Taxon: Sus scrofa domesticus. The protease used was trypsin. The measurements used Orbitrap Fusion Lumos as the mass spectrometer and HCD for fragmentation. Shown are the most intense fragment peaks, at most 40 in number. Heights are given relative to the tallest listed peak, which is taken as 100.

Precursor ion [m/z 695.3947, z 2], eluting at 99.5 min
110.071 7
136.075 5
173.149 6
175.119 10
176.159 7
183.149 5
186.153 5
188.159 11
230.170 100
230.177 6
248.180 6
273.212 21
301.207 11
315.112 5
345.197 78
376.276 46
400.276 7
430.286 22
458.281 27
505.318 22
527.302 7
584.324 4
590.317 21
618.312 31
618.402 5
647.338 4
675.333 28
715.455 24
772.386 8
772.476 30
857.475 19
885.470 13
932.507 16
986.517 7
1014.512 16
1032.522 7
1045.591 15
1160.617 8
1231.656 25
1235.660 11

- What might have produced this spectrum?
  [TMT6plex]-DLC[Carbamidomethyl]GPLEK[TMT6plex]
Estimated confidence: near certain
Other candidates: none

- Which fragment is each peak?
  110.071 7 none
136.075 5 none
173.149 6 none
175.119 10 none
176.159 7 none
183.149 5 none
186.153 5 none
188.159 11 none
230.170 100 cleaved tag
230.177 6 none
248.180 6 none
273.212 21 none
301.207 11 none
315.112 5 int C[Carbamidomethyl]GP
345.197 78 b1
376.276 46 y1
400.276 7 none
430.286 22 a2
458.281 27 b2
505.318 22 y2
527.302 7 none
584.324 4 none
590.317 21 a3
618.312 31 b3
618.402 5 y3
647.338 4 a4
675.333 28 b4
715.455 24 y4
772.386 8 b5
772.476 30 y5
857.475 19 a6
885.470 13 b6
932.507 16 y6
986.517 7 a7
1014.512 16 b7
1032.522 7 none
1045.591 15 y7
1160.617 8 none
1231.656 25 none
1235.660 11 none